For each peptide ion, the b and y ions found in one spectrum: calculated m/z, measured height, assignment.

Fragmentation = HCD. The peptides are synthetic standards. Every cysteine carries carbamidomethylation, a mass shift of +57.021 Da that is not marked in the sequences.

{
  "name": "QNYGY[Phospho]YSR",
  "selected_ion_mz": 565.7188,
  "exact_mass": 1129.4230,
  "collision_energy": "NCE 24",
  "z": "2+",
  "ms2": [[175.119,9,"y1"],[243.109,17,"b2"],[262.151,15,"y2"],[363.136,5,"y5++"],[406.172,7,"b3"],[425.214,43,"y3"],[444.668,46,"y6++"],[501.689,4,"y7++"],[668.244,30,"y4"],[725.265,100,"y5"],[888.329,46,"y6"],[1002.372,9,"y7"]]
}

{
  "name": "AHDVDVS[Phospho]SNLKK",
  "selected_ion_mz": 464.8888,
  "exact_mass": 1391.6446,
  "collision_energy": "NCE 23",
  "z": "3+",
  "ms2": [[147.113,20,"y1"],[209.103,56,"b2"],[275.208,4,"y2"],[295.187,7,"y5++"],[324.130,8,"b3"],[378.686,9,"y6++"],[423.199,10,"b4"],[428.220,19,"y7++"],[502.335,8,"y4"],[538.226,100,"b5"],[589.367,5,"y5"],[592.782,19,"y10++"],[637.294,6,"b6"],[1118.451,5,"b10"]]
}

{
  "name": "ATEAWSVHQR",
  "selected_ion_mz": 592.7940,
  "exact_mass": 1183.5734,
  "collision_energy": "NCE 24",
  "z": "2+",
  "ms2": [[173.092,19,"b2"],[175.119,8,"y1"],[302.135,22,"b3"],[303.178,26,"y2"],[373.172,37,"b4"],[406.712,14,"y6++"],[440.236,41,"y3"],[442.230,30,"y7++"],[506.752,54,"y8++"],[539.305,20,"y4"],[557.275,30,"y9++"],[559.251,17,"b5"],[626.337,100,"y5"],[646.283,5,"b6"],[812.416,80,"y6"],[882.410,15,"b8"],[883.453,44,"y7"],[1010.469,7,"b9"],[1012.496,24,"y8"]]
}

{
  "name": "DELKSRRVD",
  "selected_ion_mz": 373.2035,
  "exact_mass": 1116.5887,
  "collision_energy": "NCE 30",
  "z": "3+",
  "ms2": [[134.045,6,"y1"],[245.077,10,"b2"],[316.677,12,"y5++"],[380.725,30,"y6++"],[437.267,100,"y7++"],[492.783,9,"b8++"],[501.788,22,"y8++"]]
}

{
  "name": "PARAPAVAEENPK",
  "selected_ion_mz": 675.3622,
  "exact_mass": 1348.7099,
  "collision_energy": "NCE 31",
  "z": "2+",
  "ms2": [[147.113,20,"y1"],[244.166,100,"y2"],[325.198,10,"b3"],[358.208,20,"y3"],[432.240,10,"b9++"],[487.251,20,"y4"],[663.394,20,"b7"],[734.431,10,"b8"],[863.473,40,"b9"],[954.489,10,"y9"],[992.516,40,"b10"],[1025.526,10,"y10"],[1106.559,80,"b11"]]
}

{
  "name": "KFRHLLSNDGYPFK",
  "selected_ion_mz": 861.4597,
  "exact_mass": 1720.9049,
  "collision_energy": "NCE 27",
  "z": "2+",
  "ms2": [[147.113,7,"y1"],[294.181,8,"y2"],[391.234,100,"y3"],[432.272,8,"b3"],[554.297,4,"y4"],[569.331,2,"b4"],[584.815,3,"b10++"],[611.319,44,"y5"],[666.346,23,"b11++"],[682.415,6,"b5"],[714.873,16,"b12++"],[723.878,5,"y12++"],[726.346,4,"y6"],[788.407,26,"b13++"],[795.499,11,"b6"],[797.412,28,"y13++"],[927.421,8,"y8"],[996.574,3,"b8"],[1040.505,4,"y9"],[1111.601,34,"b9"],[1153.589,2,"y10"],[1168.622,4,"b10"],[1290.648,4,"y11"],[1331.686,37,"b11"]]
}

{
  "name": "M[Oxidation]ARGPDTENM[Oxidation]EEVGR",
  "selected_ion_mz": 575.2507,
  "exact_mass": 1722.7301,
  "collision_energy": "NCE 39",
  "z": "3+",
  "ms2": [[175.119,31,"y1"],[219.080,2,"b2"],[232.140,64,"y2"],[322.645,8,"b6++"],[331.209,100,"y3"],[368.668,5,"y6++"],[373.169,8,"b7++"],[375.181,11,"b3"],[432.202,13,"b4"],[437.690,4,"b8++"],[460.251,92,"y4"],[494.711,2,"b9++"],[529.255,2,"b5"],[568.229,2,"b10++"],[589.294,91,"y5"],[644.282,79,"b6"],[736.329,17,"y6"],[745.330,31,"b7"],[753.336,8,"y13++"],[850.372,14,"y7"],[874.372,30,"b8"],[979.415,2,"y8"],[988.415,14,"b9"]]
}

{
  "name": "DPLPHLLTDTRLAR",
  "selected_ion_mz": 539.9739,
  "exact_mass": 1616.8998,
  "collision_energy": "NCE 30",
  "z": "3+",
  "ms2": [[213.087,11,"b2"],[308.698,2,"y5++"],[326.171,6,"b3"],[473.277,2,"y8++"],[529.819,6,"y9++"],[598.349,8,"y10++"],[616.389,2,"y5"],[646.875,100,"y11++"],[703.417,8,"y12++"]]
}

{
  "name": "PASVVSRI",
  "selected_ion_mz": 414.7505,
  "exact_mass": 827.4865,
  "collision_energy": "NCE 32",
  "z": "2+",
  "ms2": [[132.102,6,"y1"],[169.097,30,"b2"],[256.129,14,"b3"],[349.203,4,"b7++"],[355.198,3,"b4"],[375.235,7,"y3"],[474.303,32,"y4"],[573.372,17,"y5"],[660.404,100,"y6"],[731.441,88,"y7"]]
}

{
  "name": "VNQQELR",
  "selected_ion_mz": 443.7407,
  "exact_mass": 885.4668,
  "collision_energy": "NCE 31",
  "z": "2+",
  "ms2": [[175.119,32,"y1"],[214.119,17,"b2"],[337.185,5,"y5++"],[342.177,4,"b3"],[417.246,40,"y3"],[470.236,3,"b4"],[545.304,76,"y4"],[673.363,100,"y5"]]
}

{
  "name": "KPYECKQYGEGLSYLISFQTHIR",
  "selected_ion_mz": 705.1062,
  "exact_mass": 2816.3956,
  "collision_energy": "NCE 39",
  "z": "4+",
  "ms2": [[175.119,51,"y1"],[195.113,6,"b3++"],[213.135,5,"y3++"],[226.155,21,"b2"],[288.203,14,"y2"],[312.153,4,"b7+++"],[389.218,7,"b3"],[401.222,7,"y6++"],[425.262,21,"y3"],[444.738,4,"y7++"],[501.280,3,"y8++"],[514.242,5,"b13+++"],[518.261,9,"b4"],[526.310,35,"y4"],[654.368,36,"y5"],[670.801,6,"b11++"],[678.292,14,"b5"],[727.343,6,"b12++"],[770.859,7,"b13++"],[798.388,3,"b20+++"],[801.437,32,"y6"],[806.387,8,"b6"],[810.402,3,"y20+++"],[852.390,4,"b14++"],[888.469,100,"y7"],[934.445,4,"b7"],[1001.553,36,"y8"],[1070.563,3,"y18++"],[1114.637,9,"y9"],[1150.578,3,"y19++"],[1277.700,5,"y10"],[1364.732,4,"y11"]]
}

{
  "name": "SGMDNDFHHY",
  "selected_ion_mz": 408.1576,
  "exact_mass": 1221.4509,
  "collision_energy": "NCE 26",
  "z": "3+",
  "ms2": [[145.061,54,"b2"],[182.081,25,"y1"],[302.137,21,"y4++"],[319.140,43,"y2"],[359.651,4,"y5++"],[391.128,5,"b4"],[416.672,26,"y6++"],[456.199,30,"y3"],[474.186,100,"y7++"],[539.706,74,"y8++"],[568.217,100,"y9++"],[603.267,32,"y4"],[620.198,6,"b6"],[718.294,31,"y5"],[832.337,37,"y6"],[947.364,91,"y7"]]
}

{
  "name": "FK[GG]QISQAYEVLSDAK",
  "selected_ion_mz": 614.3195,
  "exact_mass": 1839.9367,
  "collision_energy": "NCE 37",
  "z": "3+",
  "ms2": [[147.113,32,"y1"],[218.150,76,"y2"],[333.177,32,"y3"],[359.698,9,"b5++"],[390.214,21,"b2"],[420.209,93,"y4"],[459.246,10,"b7++"],[518.272,50,"b3"],[533.293,96,"y5"],[605.299,11,"b9++"],[631.356,33,"b4"],[632.361,100,"y6"],[718.388,17,"b5"],[761.404,78,"y7"],[846.447,16,"b6"],[847.441,7,"y14++"],[917.484,31,"b7"],[924.467,54,"y8"],[995.504,25,"y9"],[1080.547,4,"b8"],[1209.590,4,"b9"],[1210.595,4,"y11"]]
}